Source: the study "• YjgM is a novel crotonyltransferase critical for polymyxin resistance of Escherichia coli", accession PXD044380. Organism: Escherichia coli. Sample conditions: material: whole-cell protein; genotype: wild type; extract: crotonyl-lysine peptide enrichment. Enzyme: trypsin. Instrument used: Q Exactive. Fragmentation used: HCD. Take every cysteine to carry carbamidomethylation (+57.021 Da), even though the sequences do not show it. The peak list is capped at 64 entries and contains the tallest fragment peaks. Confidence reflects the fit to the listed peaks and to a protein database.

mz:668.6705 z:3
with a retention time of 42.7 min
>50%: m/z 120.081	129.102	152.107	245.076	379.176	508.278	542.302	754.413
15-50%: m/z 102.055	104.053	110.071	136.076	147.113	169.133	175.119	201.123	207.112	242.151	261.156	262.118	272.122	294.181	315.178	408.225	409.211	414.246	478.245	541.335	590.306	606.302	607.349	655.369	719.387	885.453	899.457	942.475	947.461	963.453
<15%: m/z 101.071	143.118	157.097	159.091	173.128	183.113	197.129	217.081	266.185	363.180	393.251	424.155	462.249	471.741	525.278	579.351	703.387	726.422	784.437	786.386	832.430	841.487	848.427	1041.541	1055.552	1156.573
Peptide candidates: {"VPK(+68.03)DVFMGVDELQVGM(+15.99)R": "probable, 90%", "PVK(+68.03)DVFMGVDELQVGM(+15.99)R": "unlikely, 10%"}
The peaks leave doubt about the order of one residue pair.
Precursor error: +2.0 ppm
Explained intensity: 57%
Bonds covered: 14 of 16
Source protein: FKBP-type peptidyl-prolyl cis-trans isomerase SlyD (slyD, P0A9L1)
Protein positions: 79-95
Species: Escherichia coli
Precursor neutral mass: 2002.990 Da
Residues whose order the peaks leave open: V1-P2, G15-M16
Peak assignments, taking the likeliest candidate: 120.081 is immonium F, 754.413 is b6, 508.278 is b4, 379.176 is y3, 542.302 is y5-CH4SO, 478.245 is y4, 409.211 is internal PK(+68.03)D, 899.457 is y8-CH4SO, 606.302 is y5, 315.178 is y3-CH4SO, 607.349 is b5, 414.246 is y4-CH4SO, 942.475 is b8, 104.053 is immonium M, 175.119 is y1, 963.453 is y8, 102.055 is immonium E, 719.387 is y6, 169.133 is a2, 272.122 is internal GVD, 885.453 is b7, 197.129 is b2, 101.071 is immonium Q, 471.741 is b8^2, 726.422 is a6, 579.351 is a5, 1041.541 is b9, 786.386 is internal PK(+68.03)DVFM, 393.251 is b3, 848.427 is y7, 1156.573 is b10, 1055.552 is y10-CH4SO